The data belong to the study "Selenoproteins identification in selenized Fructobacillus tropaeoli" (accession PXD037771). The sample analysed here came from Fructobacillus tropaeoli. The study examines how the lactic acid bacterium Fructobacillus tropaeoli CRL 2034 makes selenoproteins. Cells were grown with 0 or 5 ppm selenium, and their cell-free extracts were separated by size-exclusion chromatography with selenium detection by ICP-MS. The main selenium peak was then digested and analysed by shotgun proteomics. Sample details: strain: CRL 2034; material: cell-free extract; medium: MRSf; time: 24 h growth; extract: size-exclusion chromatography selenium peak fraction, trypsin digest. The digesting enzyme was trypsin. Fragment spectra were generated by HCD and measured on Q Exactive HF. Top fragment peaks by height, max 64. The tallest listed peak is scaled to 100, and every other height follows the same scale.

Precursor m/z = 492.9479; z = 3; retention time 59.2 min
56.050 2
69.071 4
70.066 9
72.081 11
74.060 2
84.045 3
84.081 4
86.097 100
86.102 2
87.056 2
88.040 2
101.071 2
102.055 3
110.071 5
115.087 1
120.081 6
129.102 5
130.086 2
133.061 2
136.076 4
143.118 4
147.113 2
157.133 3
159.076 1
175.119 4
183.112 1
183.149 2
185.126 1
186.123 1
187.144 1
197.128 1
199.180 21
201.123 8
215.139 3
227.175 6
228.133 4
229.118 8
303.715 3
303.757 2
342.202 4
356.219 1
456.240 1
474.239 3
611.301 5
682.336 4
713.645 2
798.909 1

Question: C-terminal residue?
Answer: Arginine, R.

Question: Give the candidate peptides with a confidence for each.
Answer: IIDLINLAHNANR (confidence 99%)

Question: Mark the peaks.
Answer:
immonium L/I: 86.097
immonium N: 87.056
immonium D: 88.040
immonium H: 110.071
internal LA-CO: 157.133
y1: 175.119
internal LA: 185.126
a2: 199.180
internal ID-CO: 201.123
b2: 227.175
internal IN: 228.133
internal ID: 229.118
b3: 342.202
y4: 474.239
y5: 611.301
y6: 682.336

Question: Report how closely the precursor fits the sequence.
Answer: The calculated m/z equals 492.9476; accordingly, the error equals +0.7 ppm.

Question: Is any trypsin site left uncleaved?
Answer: No site was missed.

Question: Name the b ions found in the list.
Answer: b2 and b3.

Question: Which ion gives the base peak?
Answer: m/z 86.097, ion immonium L/I, the immonium ion of leucine or isoleucine.